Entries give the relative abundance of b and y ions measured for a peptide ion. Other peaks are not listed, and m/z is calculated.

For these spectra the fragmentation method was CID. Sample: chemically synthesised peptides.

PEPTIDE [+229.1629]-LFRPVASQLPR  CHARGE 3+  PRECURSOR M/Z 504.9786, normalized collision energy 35
175.119 35 y1
257.161 2 y4++
272.172 14 y2
323.716 75 b3++
343.254 27 b1
372.242 6 b4++
385.256 16 y3
421.776 8 b5++
434.256 16 y8++
457.295 14 b6++
490.323 100 b2
512.307 2 y9++
513.314 8 y4
564.840 82 b8++
585.841 24 y10++
600.346 47 y5
621.382 84 b9++
646.424 12 b3
669.908 61 b10++
671.383 94 y6
770.452 8 y7
867.505 67 y8
1128.673 6 b8

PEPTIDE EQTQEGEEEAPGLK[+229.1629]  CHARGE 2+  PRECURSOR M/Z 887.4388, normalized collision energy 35
359.156 2 b3
376.276 13 y1
489.360 2 y2
546.381 3 y3
579.814 1 y9++
616.257 1 b5
643.434 100 y4
644.335 87 y10++
673.279 1 b6
708.364 4 y11++
714.471 26 y5
758.888 10 y12++
802.321 3 b7
843.514 11 y6
931.364 2 b8
972.556 9 y7
1060.406 4 b9
1101.599 1 y8
1131.444 13 b10
1158.620 7 y9
1287.663 3 y10
1398.602 1 b13

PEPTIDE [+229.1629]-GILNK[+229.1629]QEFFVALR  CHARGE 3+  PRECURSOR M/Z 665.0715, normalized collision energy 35
287.192 7 b1
288.203 3 y2
359.240 4 y3
400.276 8 b2
441.248 3 y7++
458.309 4 y4
492.834 14 b5++
513.360 5 b3
556.863 19 b6++
605.377 4 y5
621.385 68 b7++
627.403 8 b4
683.906 9 y9++
694.919 39 b8++
740.927 15 y10++
752.445 22 y6
768.453 36 b9++
797.469 23 y11++
817.987 66 b10++
854.011 100 y12++
881.488 8 y7
910.048 49 b12++
1009.547 8 y8

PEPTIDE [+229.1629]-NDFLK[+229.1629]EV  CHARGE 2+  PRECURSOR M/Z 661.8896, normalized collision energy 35
247.129 1 y2
344.213 12 b1
432.773 2 y5++
459.240 66 b2
490.287 3 y6++
538.829 37 b5++
603.350 100 b6++
604.387 33 y3
606.308 12 b3
717.471 9 y4
719.393 9 b4
864.539 58 y5
979.566 12 y6
1076.651 2 b5

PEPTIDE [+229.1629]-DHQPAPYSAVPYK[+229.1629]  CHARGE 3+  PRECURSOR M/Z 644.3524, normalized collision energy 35
305.661 1 b3++
318.700 9 y3++
354.187 1 b4++
368.234 2 y4++
376.276 6 y1
389.706 8 b5++
438.232 1 b6++
482.256 3 b2
519.764 16 b7++
539.339 4 y2
563.280 10 b8++
598.799 80 b9++
610.315 10 b3
612.845 2 y9++
636.392 100 y3
648.333 2 b10++
661.371 2 y10++
696.859 2 b11++
725.401 1 y11++
735.460 9 y4
778.405 25 b5
806.497 2 y5
893.529 2 y6
1153.646 2 y8
1196.590 1 b9
1295.658 4 b10

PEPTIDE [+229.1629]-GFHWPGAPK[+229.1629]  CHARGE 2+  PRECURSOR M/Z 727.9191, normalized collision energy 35
287.192 5 b1
301.197 1 y4++
376.276 15 y1
434.260 12 b2
473.328 43 y2
491.758 2 b7++
540.285 1 b8++
544.366 8 y3
571.319 43 b3
601.387 10 y4
698.440 100 y5
757.398 45 b4
854.451 2 b5
884.519 18 y6
911.473 4 b6
982.510 15 b7
1021.578 6 y7
1079.562 2 b8
1168.646 1 y8

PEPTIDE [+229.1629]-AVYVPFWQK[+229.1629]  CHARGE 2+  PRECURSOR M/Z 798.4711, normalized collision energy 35
301.207 12 b1
376.276 13 y1
400.276 17 b2
504.334 6 y2
517.305 2 y6++
563.339 47 b3
598.837 1 y7++
662.407 65 b4
690.414 9 y3
759.460 5 b5
837.482 3 y4
906.529 4 b6
934.535 100 y5
1033.603 14 y6
1092.608 4 b7
1196.667 19 y7
1220.667 6 b8
1295.735 10 y8

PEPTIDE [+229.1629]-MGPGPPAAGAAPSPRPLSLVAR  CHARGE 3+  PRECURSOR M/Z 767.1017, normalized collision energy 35
229.658 9 y4++
361.211 16 b1
418.232 17 b2
504.819 3 y9++
515.285 2 b3
545.341 3 y5
548.335 2 y10++
572.306 32 b4
596.862 5 y11++
632.380 4 y12++
658.425 2 y6
667.899 2 y13++
669.359 3 b5
696.410 3 y14++
731.928 6 y15++
755.477 14 y7
815.973 10 y17++
837.449 7 b7
864.499 33 y18++
877.982 3 b17++
893.010 15 y19++
908.486 4 b8
911.578 1 y8
921.498 6 b18++
941.536 67 y20++
965.508 6 b9
970.047 100 y21++
978.040 16 b19++
1008.631 2 y9
1027.575 22 b20++
1036.545 14 b10
1063.093 42 b21++
1107.582 12 b11
1192.716 2 y11
1291.667 1 b13

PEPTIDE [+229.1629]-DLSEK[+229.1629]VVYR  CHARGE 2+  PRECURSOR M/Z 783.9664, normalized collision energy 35
338.182 3 y2
345.197 16 b1
437.251 3 y3
447.292 9 y5++
458.281 6 b2
511.813 2 y6++
516.310 7 b5++
536.319 4 y4
545.313 4 b3
555.329 3 y7++
565.845 16 b6++
611.871 100 y8++
615.379 17 b7++
674.356 17 b4
696.911 35 b8++
893.577 21 y5
1022.620 4 y6
1031.614 5 b5
1109.652 11 y7
1130.682 5 b6
1222.736 14 y8
1229.751 7 b7
1392.814 15 b8

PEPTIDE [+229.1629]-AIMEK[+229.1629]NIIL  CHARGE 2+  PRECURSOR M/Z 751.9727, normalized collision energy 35
301.207 5 b1
414.291 6 b2
415.289 1 y5++
516.320 5 b5++
545.332 3 b3
573.341 36 b6++
629.883 87 b7++
674.374 8 b4
686.425 100 b8++
829.571 6 y5
958.613 5 y6
1089.654 7 y7
1202.738 5 y8

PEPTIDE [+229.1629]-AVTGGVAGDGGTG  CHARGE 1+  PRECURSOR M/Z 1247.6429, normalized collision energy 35
400.276 40 b2
501.323 51 b3
558.345 100 b4
615.366 6 b5
690.305 2 y9
714.435 6 b6
747.327 5 y10
785.472 50 b7
842.493 1 b8
848.374 14 y11
947.443 8 y12
957.520 68 b9
1014.542 73 b10
1071.563 33 b11
1172.611 66 b12

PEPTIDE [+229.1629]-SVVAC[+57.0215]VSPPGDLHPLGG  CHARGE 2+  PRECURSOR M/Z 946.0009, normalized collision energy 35
317.202 3 b1
343.198 16 y4
416.271 5 b2
480.257 7 y5
515.339 11 b3
523.767 2 y11++
573.301 2 y12++
586.376 15 b4
593.341 10 y6
653.316 5 y13++
688.835 4 y14++
708.367 4 y7
746.407 17 b5
765.389 12 y8
774.906 100 b13++
787.903 6 y16++
823.432 16 b14++
845.475 37 b6
862.442 8 y9
879.974 29 b15++
908.485 33 b16++
959.495 29 y10
1029.560 3 b8
1046.526 14 y11
1126.613 1 b9
1145.595 6 y12
1183.634 3 b10
1298.661 37 b11
1305.626 10 y13
1376.663 6 y14
1411.745 26 b12
1475.731 3 y15
1548.804 15 b13
1574.800 1 y16

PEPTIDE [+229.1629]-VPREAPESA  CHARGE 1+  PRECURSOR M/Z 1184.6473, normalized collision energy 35
403.182 2 y4
582.393 7 b3
711.435 25 b4
782.472 17 b5
856.416 36 y8
879.525 5 b6
1008.568 100 b7
1095.600 22 b8